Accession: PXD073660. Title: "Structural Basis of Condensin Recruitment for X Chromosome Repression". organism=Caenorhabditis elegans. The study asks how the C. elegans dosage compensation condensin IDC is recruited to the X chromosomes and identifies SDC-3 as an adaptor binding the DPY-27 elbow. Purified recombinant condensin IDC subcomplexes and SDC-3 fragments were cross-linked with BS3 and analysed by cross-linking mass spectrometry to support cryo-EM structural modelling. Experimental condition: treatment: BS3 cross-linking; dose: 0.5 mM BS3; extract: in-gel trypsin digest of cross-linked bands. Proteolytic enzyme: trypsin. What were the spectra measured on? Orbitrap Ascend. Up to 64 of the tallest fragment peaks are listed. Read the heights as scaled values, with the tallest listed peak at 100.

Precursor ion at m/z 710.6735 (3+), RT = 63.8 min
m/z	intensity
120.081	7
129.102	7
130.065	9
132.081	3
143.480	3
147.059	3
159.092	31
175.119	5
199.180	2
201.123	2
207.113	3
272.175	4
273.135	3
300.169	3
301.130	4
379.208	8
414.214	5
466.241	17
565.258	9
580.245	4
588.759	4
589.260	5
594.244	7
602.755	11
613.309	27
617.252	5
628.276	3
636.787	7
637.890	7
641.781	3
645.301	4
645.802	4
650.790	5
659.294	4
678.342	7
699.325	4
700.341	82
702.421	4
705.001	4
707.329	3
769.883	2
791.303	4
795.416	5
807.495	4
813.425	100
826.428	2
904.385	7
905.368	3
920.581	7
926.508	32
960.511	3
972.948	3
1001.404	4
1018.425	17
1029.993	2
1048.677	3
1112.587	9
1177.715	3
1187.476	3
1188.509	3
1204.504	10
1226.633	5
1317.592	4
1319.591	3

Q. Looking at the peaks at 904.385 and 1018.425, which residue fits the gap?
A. Gap: 114.040 | Match: asparagine (N) | Residue mass: 114.043

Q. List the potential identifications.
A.
* GNKDSDC[Propionamide]LNWLLSFSGFR (90%)

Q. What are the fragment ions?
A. y7 813.425, y6 700.341, y8 926.508, W immonium 159.092, y5 613.309, b9 1018.425, y4 466.241, b10^2 602.755, b10 1204.504, y9 1112.587, y3 379.208, b10-NH3^2 594.244, F immonium 120.081, b8 904.385, y1 175.119, y7-H2O 795.416, b11-NH3^2 650.790, b6 617.252, internal LNW 414.214, y10 1226.633, a6 589.260, b7 791.303, precursor-NH3^3 705.001, b11 1317.592, internal NW 301.130, b11^2 659.294, b9-NH3 1001.404, b10-NH3 1187.476, internal NW-CO 273.135, b3 300.169, b12-NH3^2 707.329, internal LS 201.123

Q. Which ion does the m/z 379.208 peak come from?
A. The m/z 379.208 peak is y3, meaning the last 3 residues (GFR), charge 1+.

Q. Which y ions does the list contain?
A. y1, y3, y4, y5, y6, y7, y8, y9 and y10.

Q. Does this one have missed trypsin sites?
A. missed=1; after K3.